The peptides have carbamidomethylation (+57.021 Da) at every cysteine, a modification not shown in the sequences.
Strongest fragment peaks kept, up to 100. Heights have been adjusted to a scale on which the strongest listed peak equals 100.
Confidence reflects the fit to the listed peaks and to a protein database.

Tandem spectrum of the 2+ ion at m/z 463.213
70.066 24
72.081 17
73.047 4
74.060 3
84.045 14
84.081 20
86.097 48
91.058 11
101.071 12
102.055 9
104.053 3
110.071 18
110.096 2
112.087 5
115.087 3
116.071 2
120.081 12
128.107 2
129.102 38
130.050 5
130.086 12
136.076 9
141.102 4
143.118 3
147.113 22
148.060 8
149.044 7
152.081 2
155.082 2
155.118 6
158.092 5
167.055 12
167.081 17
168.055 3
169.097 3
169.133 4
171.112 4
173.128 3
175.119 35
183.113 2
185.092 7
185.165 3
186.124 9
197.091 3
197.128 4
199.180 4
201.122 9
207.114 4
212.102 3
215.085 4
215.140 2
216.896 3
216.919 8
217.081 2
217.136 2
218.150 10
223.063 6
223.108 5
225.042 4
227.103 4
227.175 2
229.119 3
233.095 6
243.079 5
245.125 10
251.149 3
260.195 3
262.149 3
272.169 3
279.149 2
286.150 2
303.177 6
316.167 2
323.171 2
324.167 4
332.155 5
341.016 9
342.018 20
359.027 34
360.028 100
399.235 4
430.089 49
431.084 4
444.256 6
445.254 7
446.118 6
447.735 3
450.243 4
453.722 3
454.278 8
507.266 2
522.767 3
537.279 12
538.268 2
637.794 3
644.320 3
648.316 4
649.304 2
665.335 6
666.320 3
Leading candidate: EMQSFQR
Confidence in the match: fairly high, 90%
Alternatives: none
PTMs: none
Calculated mass: 924.4124 Da
Cleavages seen: 5 of 6
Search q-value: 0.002
From protein: NPC1-like intracellular cholesterol transporter 1 (Npc1l1, Q6T3U4)
Organism: Mus musculus
Neutral mass: 924.411 Da
Residues whose order the peaks leave open: E1-M2
Peak labels: 175.119 y1+; 84.045 E-H2O immonium; 101.071 Q immonium; 537.279 y4+; 120.081 F immonium; 102.055 a1+; 303.177 y2+; 665.335 y5+; 233.095 a2+; 158.092 y1-NH3+; 243.079 b2-H2O+; 112.087 R-NH3 immonium; 450.243 y3+; 324.167 y5-H2O++; 104.053 M immonium; 286.150 y2-NH3+

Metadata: The analysed material came from Mus musculus. Enzyme: trypsin. The method of fragmentation was HCD.